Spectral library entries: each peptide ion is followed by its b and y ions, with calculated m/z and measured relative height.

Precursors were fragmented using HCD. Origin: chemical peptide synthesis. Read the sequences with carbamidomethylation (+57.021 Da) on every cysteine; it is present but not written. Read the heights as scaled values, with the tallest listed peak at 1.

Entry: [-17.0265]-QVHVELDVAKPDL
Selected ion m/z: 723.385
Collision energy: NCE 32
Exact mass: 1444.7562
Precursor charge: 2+
247.1288 <0.07> <y2>
344.1816 <1.00> <y3>
345.1845 <0.18> <b6++>
348.1666 <0.92> <b3>
447.2350 <0.42> <b4>
472.2766 <0.16> <y4>
543.3137 <0.06> <y5>
576.2776 <0.48> <b5>
600.3246 <0.07> <b11++>
618.3351 <0.06> <y11++>
642.3821 <0.04> <y6>
657.8381 <0.03> <b12++>
689.3617 <0.17> <b6>
757.4091 <0.03> <y7>
804.3887 <0.51> <b7>
870.4931 <0.04> <y8>
903.4570 <0.24> <b8>
974.4942 <0.17> <b9>
999.5357 <0.12> <y9>
1098.6041 <0.05> <y10>
1102.5891 <0.05> <b10>

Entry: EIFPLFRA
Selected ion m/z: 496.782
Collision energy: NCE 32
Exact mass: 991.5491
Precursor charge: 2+
243.1339 <0.17> <b2>
246.1561 <0.02> <y2>
302.1843 <0.44> <y5++>
375.7185 <0.06> <y6++>
393.2245 <0.13> <y3>
506.3085 <0.21> <y4>
603.3613 <1.00> <y5>
750.4297 <0.37> <y6>

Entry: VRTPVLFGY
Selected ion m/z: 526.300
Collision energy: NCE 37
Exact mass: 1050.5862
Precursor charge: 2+
182.0812 <0.83> <y1>
239.1026 <0.59> <y2>
256.1768 <0.07> <b2>
357.2245 <0.08> <b3>
386.1711 <0.07> <y3>
454.2773 <0.02> <b4>
553.3456 <0.53> <b5>
666.4297 <1.00> <b6>
813.4981 <0.28> <b7>
870.5196 <0.23> <b8>

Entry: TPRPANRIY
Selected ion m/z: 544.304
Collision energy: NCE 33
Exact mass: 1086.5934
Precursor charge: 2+
182.0812 <0.20> <y1>
199.1077 <0.05> <b2>
295.1652 <0.07> <y2>
355.2088 <0.15> <b3>
367.2032 <0.07> <y6++>
397.2250 <0.52> <b7++>
445.2538 <0.17> <y7++>
453.7670 <0.14> <b8++>
493.7802 <0.30> <y8++>
523.2987 <0.05> <b5>
565.3093 <0.03> <y4>
636.3464 <0.04> <y5>
637.3416 <0.05> <b6>
733.3992 <1.00> <y6>
889.5002 <0.09> <y7>

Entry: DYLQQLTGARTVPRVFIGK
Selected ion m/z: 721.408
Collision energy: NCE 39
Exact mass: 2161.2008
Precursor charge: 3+
147.1128 <0.29> <y1>
159.1128 <0.02> <y3++>
204.1343 <0.23> <y2>
279.0975 <0.66> <b2>
282.1812 <0.02> <y5++>
317.2183 <0.09> <y3>
392.1816 <0.09> <b3>
464.2867 <0.05> <y4>
563.3552 <0.03> <y5>
650.8961 <0.09> <y12++>
701.4199 <0.24> <y13++>
757.9619 <0.62> <y14++>
816.5090 <0.16> <y7>
821.9912 <1.00> <y15++>
886.0205 <0.81> <y16++>
915.5775 <0.04> <y8>
942.5625 <0.49> <y17++>
1016.6251 <0.09> <y9>

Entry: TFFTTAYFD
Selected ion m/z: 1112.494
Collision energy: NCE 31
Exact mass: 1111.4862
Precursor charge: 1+
249.1234 <1.00> <b2>
281.1132 <0.23> <y2>
396.1918 <0.41> <b3>
444.1765 <0.09> <y3>
497.2395 <0.16> <b4>
669.3243 <0.15> <b6>
832.3876 <0.04> <b7>

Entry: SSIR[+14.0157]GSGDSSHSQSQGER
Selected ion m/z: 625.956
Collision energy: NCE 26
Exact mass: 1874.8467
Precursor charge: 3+
175.1190 <0.11> <y1>
361.1830 <0.03> <y3>
464.7152 <0.29> <y8++>
489.2416 <0.08> <y4>
508.2312 <0.06> <y9++>
543.2521 <0.48> <b11++>
551.7473 <1.00> <y10++>
576.2736 <0.18> <y5>
586.7682 <0.30> <b12++>
650.7974 <0.14> <b13++>
694.3135 <0.08> <b14++>
704.3322 <0.20> <y6>
709.7982 <0.07> <y14++>
758.3428 <0.06> <b15++>
774.3741 <0.48> <b8>
791.3642 <0.54> <y7>
851.3748 <0.13> <b17++>
928.4232 <0.07> <y8>
948.4381 <0.23> <b10>

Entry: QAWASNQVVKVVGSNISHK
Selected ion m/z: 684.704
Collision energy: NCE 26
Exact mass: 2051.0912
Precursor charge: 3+
147.1128 <0.05> <y1>
200.1030 <0.16> <b2>
284.1717 <0.02> <y2>
371.2037 <0.02> <y3>
386.1823 <0.10> <b3>
457.2194 <0.02> <b4>
534.8116 <0.08> <y10++>
584.3458 <0.08> <y11++>
598.3307 <0.06> <y5>
606.3302 <0.06> <b11++>
633.8801 <0.05> <y12++>
685.3628 <1.00> <y6>
697.9094 <0.02> <y13++>
742.3842 <0.31> <y7>
754.9308 <0.08> <y14++>
798.4468 <0.45> <y15++>
833.9654 <0.48> <y16++>
841.4526 <0.16> <y8>
927.0051 <0.66> <y17++>
940.5211 <0.06> <y9>
962.5236 <0.08> <y18++>
1068.6160 <0.02> <y10>

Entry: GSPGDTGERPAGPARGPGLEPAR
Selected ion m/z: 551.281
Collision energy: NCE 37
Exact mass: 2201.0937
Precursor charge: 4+
145.0608 <0.04> <b2>
175.1190 <0.11> <y1>
343.2088 <0.11> <y3>
370.2085 <0.01> <y7++>
472.2514 <0.02> <y4>
501.2831 <0.16> <y15+++>
544.2972 <0.01> <y16+++>
560.8147 <0.02> <y11++>
563.3044 <0.11> <y17+++>
585.3355 <0.01> <y5>
589.3254 <0.03> <y12++>
596.9870 <0.49> <y18+++>
624.8440 <0.02> <y13++>
635.3293 <0.28> <y19+++>
642.3569 <0.02> <y6>
654.3364 <1.00> <y20+++>
673.3704 <0.21> <y14++>
686.6874 <0.31> <y21+++>
739.4097 <0.03> <y7>
751.4210 <0.10> <y15++>
796.4312 <0.07> <y8>
844.4530 <0.02> <y17++>

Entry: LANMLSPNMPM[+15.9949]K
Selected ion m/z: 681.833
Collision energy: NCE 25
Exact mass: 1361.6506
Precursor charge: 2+
147.1128 <0.03> <y1>
185.1284 <0.09> <b2>
299.1714 <0.34> <b3>
391.2010 <0.32> <y3>
430.2119 <0.23> <b4>
522.2415 <0.04> <y4>
532.7505 <0.02> <y9++>
543.2960 <0.18> <b5>
589.7720 <0.09> <y10++>
625.2905 <0.03> <y11++>
630.3279 <0.08> <b6>
636.2844 <0.02> <y5>
733.3372 <0.55> <y6>
820.3692 <1.00> <y7>
841.4236 <0.01> <b8>
933.4532 <0.56> <y8>
972.4641 <0.07> <b9>
1064.4938 <0.14> <y9>
1178.5366 <0.09> <y10>
1249.5737 <0.02> <y11>

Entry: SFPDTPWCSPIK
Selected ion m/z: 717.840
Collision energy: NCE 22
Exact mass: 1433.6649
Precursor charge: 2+
235.1077 <0.05> <b2>
548.2351 <0.02> <b5>
600.7896 <1.00> <y10++>
887.4444 <0.09> <y7>
988.4921 <0.03> <y8>
1103.5190 <0.02> <y9>
1200.5718 <0.09> <y10>

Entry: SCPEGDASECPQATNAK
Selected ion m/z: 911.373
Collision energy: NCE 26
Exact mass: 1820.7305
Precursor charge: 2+
248.0699 <0.09> <b2>
332.1928 <0.02> <y3>
433.2405 <0.04> <y4>
474.1653 <0.03> <b4>
504.2776 <0.03> <y5>
646.2137 <0.02> <b6>
717.2509 <0.03> <b7>
729.3890 <0.11> <y7>
787.8412 <1.00> <y15++>
804.2828 <0.02> <b8>
867.8565 <0.02> <y16++>
889.4196 <0.08> <y8>
933.3254 <0.02> <b9>
1018.4622 <0.04> <y9>
1093.3561 <0.03> <b10>
1105.4943 <0.08> <y10>
1176.5314 <0.05> <y11>
1291.5583 <0.02> <y12>
1348.5797 <0.05> <y13>
1574.6752 <0.05> <y15>

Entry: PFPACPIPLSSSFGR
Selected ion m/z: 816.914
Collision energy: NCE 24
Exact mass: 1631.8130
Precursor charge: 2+
245.1284 <0.08> <b2>
413.2183 <0.04> <b4>
573.2490 <0.11> <b5>
610.8082 <0.06> <y11++>
640.3049 <0.01> <y6>
694.8532 <1.00> <y13++>
768.3874 <0.10> <y14++>
783.3858 <0.04> <b7>
850.4418 <0.15> <y8>
1060.5786 <0.29> <y10>
1220.6093 <0.07> <y11>
1291.6464 <0.02> <y12>
1388.6991 <0.09> <y13>

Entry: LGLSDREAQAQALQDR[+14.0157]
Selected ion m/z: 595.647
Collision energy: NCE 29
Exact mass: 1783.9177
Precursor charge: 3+
171.1128 <0.23> <b2>
189.1346 <0.20> <y1>
273.1557 <0.05> <y4++>
284.1969 <0.07> <b3>
304.1616 <0.10> <y2>
308.6743 <0.02> <y5++>
371.2289 <0.02> <b4>
372.7036 <0.02> <y6++>
386.2034 <0.02> <b7++>
408.2221 <0.05> <y7++>
421.7220 <0.04> <b8++>
432.2201 <0.40> <y3>
472.2514 <0.07> <y8++>
485.7513 <0.23> <b9++>
486.2558 <0.14> <b5>
507.7700 <0.04> <y9++>
521.2698 <0.14> <b10++>
545.3042 <0.60> <y4>
585.2991 <0.15> <b11++>
616.3413 <1.00> <y5>
620.8177 <0.10> <b12++>
642.3569 <0.03> <b6>
650.3419 <0.09> <y11++>
707.8553 <0.13> <y12++>
744.3999 <0.41> <y6>
751.3713 <0.77> <y13++>
771.3995 <0.04> <b7>
807.9133 <0.38> <y14++>
815.4370 <0.38> <y7>
836.4241 <0.93> <y15++>
842.4366 <0.20> <b8>
943.4955 <0.06> <y8>
970.4952 <0.21> <b9>
1014.5327 <0.04> <y9>
1041.5323 <0.21> <b10>
1169.5909 <0.03> <b11>
1240.6281 <0.03> <b12>